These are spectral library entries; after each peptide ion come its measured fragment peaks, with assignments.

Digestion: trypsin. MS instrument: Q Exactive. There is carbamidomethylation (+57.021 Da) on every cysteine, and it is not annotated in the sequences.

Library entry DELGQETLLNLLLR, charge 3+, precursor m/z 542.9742
mz 119.049 | abundance 13
mz 120.081 | abundance 38
mz 129.103 | abundance 17
mz 175.119 | abundance 47 | ion y1
mz 199.181 | abundance 11
mz 200.137 | abundance 14
mz 217.082 | abundance 21 | ion a2
mz 245.077 | abundance 43 | ion b2
mz 288.203 | abundance 22 | ion y2
mz 375.651 | abundance 12
mz 401.285 | abundance 23 | ion y3
mz 438.720 | abundance 12
mz 449.181 | abundance 16
mz 449.628 | abundance 12
mz 514.368 | abundance 14 | ion y4
mz 628.412 | abundance 100 | ion y5
mz 741.499 | abundance 23 | ion y6
Chance of being right: 99%

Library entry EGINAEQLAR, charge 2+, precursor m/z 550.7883
mz 102.055 | abundance 9 | ion a1
mz 110.072 | abundance 3
mz 120.081 | abundance 6
mz 129.102 | abundance 12
mz 130.087 | abundance 2
mz 136.075 | abundance 5
mz 141.066 | abundance 5
mz 143.118 | abundance 8 | ion internal-GI-CO
mz 158.093 | abundance 9 | ion y1-NH3
mz 159.077 | abundance 3 | ion a2
mz 169.060 | abundance 19 | ion b2-H2O
mz 171.112 | abundance 4 | ion internal-GI
mz 175.119 | abundance 30 | ion y1
mz 183.114 | abundance 2
mz 186.087 | abundance 7 | ion internal-NA
mz 187.071 | abundance 34 | ion b2
mz 201.123 | abundance 5
mz 228.134 | abundance 10 | ion internal-IN
mz 229.119 | abundance 2
mz 233.164 | abundance 2
mz 235.119 | abundance 2
mz 246.156 | abundance 25 | ion y2
mz 254.150 | abundance 27
mz 256.092 | abundance 2
mz 282.145 | abundance 9 | ion b3-H2O
mz 285.154 | abundance 2 | ion internal-GIN
mz 300.157 | abundance 2 | ion b3
mz 315.132 | abundance 2 | ion internal-NAE
mz 329.147 | abundance 2 | ion internal-AEQ
mz 344.142 | abundance 4
mz 351.165 | abundance 14
mz 359.239 | abundance 23 | ion y3
mz 368.194 | abundance 2
mz 369.178 | abundance 7
mz 396.188 | abundance 11 | ion b4-H2O
mz 397.175 | abundance 6 | ion b4-NH3
mz 422.203 | abundance 2
mz 443.189 | abundance 2 | ion internal-NAEQ
mz 467.225 | abundance 18 | ion b5-H2O
mz 468.222 | abundance 6
mz 469.290 | abundance 2 | ion y4-H2O
mz 470.274 | abundance 8 | ion y4-NH3
mz 487.298 | abundance 41 | ion y4
mz 505.250 | abundance 2
mz 523.259 | abundance 2
mz 529.310 | abundance 3
mz 579.254 | abundance 2
mz 598.331 | abundance 7 | ion y5-H2O
mz 599.325 | abundance 2
mz 616.340 | abundance 60 | ion y5
mz 658.352 | abundance 7
mz 669.366 | abundance 5 | ion y6-H2O
mz 670.358 | abundance 2
mz 687.377 | abundance 69 | ion y6
mz 697.358 | abundance 8
mz 766.387 | abundance 2
mz 767.368 | abundance 3
mz 784.396 | abundance 23 | ion y7-NH3
mz 801.421 | abundance 100 | ion y7
mz 812.387 | abundance 20
mz 840.385 | abundance 7
mz 872.442 | abundance 2
mz 914.494 | abundance 6
mz 971.528 | abundance 6 | ion y9
Chance of being right: 99%

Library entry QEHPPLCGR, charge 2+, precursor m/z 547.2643
mz 110.072 | abundance 48 | ion H immonium
mz 129.103 | abundance 10
mz 147.113 | abundance 6
mz 156.077 | abundance 2
mz 175.119 | abundance 7 | ion y1
mz 193.067 | abundance 1
mz 212.103 | abundance 3
mz 228.134 | abundance 6
mz 235.120 | abundance 5 | ion internal-HP
mz 240.098 | abundance 13 | ion b2-H2O
mz 267.109 | abundance 2 | ion internal-EH
mz 285.162 | abundance 1
mz 288.202 | abundance 3
mz 295.103 | abundance 2
mz 301.656 | abundance 5 | ion y5^2+
mz 311.172 | abundance 6
mz 329.182 | abundance 3
mz 350.143 | abundance 4
mz 350.184 | abundance 23 | ion y6^2+
mz 359.145 | abundance 3
mz 367.198 | abundance 2
mz 377.155 | abundance 11 | ion b3-H2O
mz 378.141 | abundance 15 | ion b3-NH3
mz 392.160 | abundance 2
mz 395.167 | abundance 11 | ion b3
mz 409.708 | abundance 5
mz 418.712 | abundance 11 | ion y7^2+
mz 504.282 | abundance 5
mz 505.255 | abundance 2 | ion y4
mz 530.266 | abundance 2
mz 538.262 | abundance 10 | ion p-H2O^2+
mz 538.757 | abundance 12
mz 539.250 | abundance 5
mz 543.262 | abundance 5
mz 602.308 | abundance 28 | ion y5
mz 632.315 | abundance 2
mz 639.321 | abundance 2
mz 651.332 | abundance 19
mz 682.331 | abundance 8 | ion y6-NH3
mz 699.361 | abundance 100 | ion y6
mz 764.411 | abundance 2
mz 836.421 | abundance 9 | ion y7
mz 865.461 | abundance 3
Chance of being right: 99%

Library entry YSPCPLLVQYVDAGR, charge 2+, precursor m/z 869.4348
mz 115.087 | abundance 12
mz 120.081 | abundance 3
mz 129.102 | abundance 2
mz 133.043 | abundance 7 | ion C(cam) immonium
mz 136.076 | abundance 7 | ion Y immonium
mz 167.081 | abundance 4
mz 175.119 | abundance 5 | ion y1
mz 183.149 | abundance 6 | ion internal-PL-CO
mz 201.123 | abundance 1
mz 211.144 | abundance 8 | ion internal-PL
mz 223.107 | abundance 7 | ion a2
mz 230.096 | abundance 36 | ion internal-PC-CO
mz 232.140 | abundance 2 | ion y2
mz 251.104 | abundance 2 | ion b2
mz 258.091 | abundance 52 | ion internal-PC
mz 303.177 | abundance 19 | ion y3
mz 324.228 | abundance 6 | ion internal-PLL
mz 345.118 | abundance 2
mz 371.173 | abundance 3 | ion internal-CPL
mz 395.304 | abundance 1
mz 418.205 | abundance 6 | ion y4
mz 423.296 | abundance 2 | ion internal-PLLV
mz 468.227 | abundance 9 | ion internal-PCPL
mz 484.256 | abundance 2 | ion internal-CPLL
mz 517.272 | abundance 4 | ion y5
mz 551.355 | abundance 2 | ion internal-PLLVQ
mz 553.315 | abundance 2
mz 581.306 | abundance 5
mz 615.844 | abundance 12 | ion y11^2+
mz 680.336 | abundance 11 | ion y6
mz 695.856 | abundance 7 | ion y12^2+
mz 744.383 | abundance 5 | ion y13^2+
mz 761.936 | abundance 6
mz 791.367 | abundance 5 | ion y7-NH3
mz 792.353 | abundance 2
mz 808.395 | abundance 21 | ion y7
mz 907.463 | abundance 36 | ion y8
mz 1020.545 | abundance 22 | ion y9
mz 1133.624 | abundance 7 | ion y10
mz 1230.684 | abundance 100 | ion y11
mz 1231.369 | abundance 2
mz 1390.717 | abundance 8 | ion y12
mz 1487.751 | abundance 6 | ion y13
mz 1488.740 | abundance 7
Chance of being right: 99%

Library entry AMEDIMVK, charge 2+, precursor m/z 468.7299
mz 101.071 | abundance 6
mz 102.055 | abundance 10 | ion E immonium
mz 104.054 | abundance 26 | ion M immonium
mz 110.072 | abundance 20
mz 113.071 | abundance 4
mz 115.087 | abundance 4
mz 116.071 | abundance 4
mz 119.050 | abundance 4
mz 120.081 | abundance 71
mz 127.087 | abundance 100
mz 129.102 | abundance 30 | ion y1-H2O
mz 130.087 | abundance 15 | ion y1-NH3
mz 136.076 | abundance 59
mz 143.118 | abundance 6
mz 147.113 | abundance 23 | ion y1
mz 155.082 | abundance 6
mz 157.134 | abundance 14
mz 173.128 | abundance 4
mz 175.090 | abundance 54 | ion a2
mz 175.118 | abundance 25
mz 181.097 | abundance 5
mz 183.113 | abundance 12
mz 195.076 | abundance 4
mz 201.124 | abundance 16
mz 203.085 | abundance 12 | ion b2
mz 212.103 | abundance 11
mz 221.128 | abundance 4
mz 232.075 | abundance 4
mz 245.076 | abundance 6
mz 246.182 | abundance 14 | ion y2
mz 255.145 | abundance 7
mz 272.172 | abundance 4
mz 283.141 | abundance 13
mz 332.193 | abundance 5
mz 358.161 | abundance 27 | ion internal-EDI
mz 359.211 | abundance 5 | ion y3-H2O
mz 359.713 | abundance 6
mz 360.159 | abundance 5 | ion internal-DIM
mz 368.230 | abundance 12
mz 377.223 | abundance 6 | ion y3
mz 383.231 | abundance 5
mz 437.237 | abundance 5
mz 471.192 | abundance 4
mz 489.206 | abundance 7 | ion internal-MEDI
mz 490.301 | abundance 5
mz 539.331 | abundance 35
mz 540.332 | abundance 35
mz 542.289 | abundance 6
mz 550.799 | abundance 4
mz 554.308 | abundance 6
mz 593.330 | abundance 4
mz 605.340 | abundance 7 | ion y5
mz 634.352 | abundance 7
mz 704.848 | abundance 4
mz 705.388 | abundance 18
mz 713.376 | abundance 13
mz 716.366 | abundance 4 | ion y6-H2O
mz 734.373 | abundance 39 | ion y6
mz 736.320 | abundance 4
mz 738.346 | abundance 5
mz 769.909 | abundance 5
mz 781.471 | abundance 5
mz 865.419 | abundance 4 | ion y7
mz 884.397 | abundance 4
Chance of being right: 99%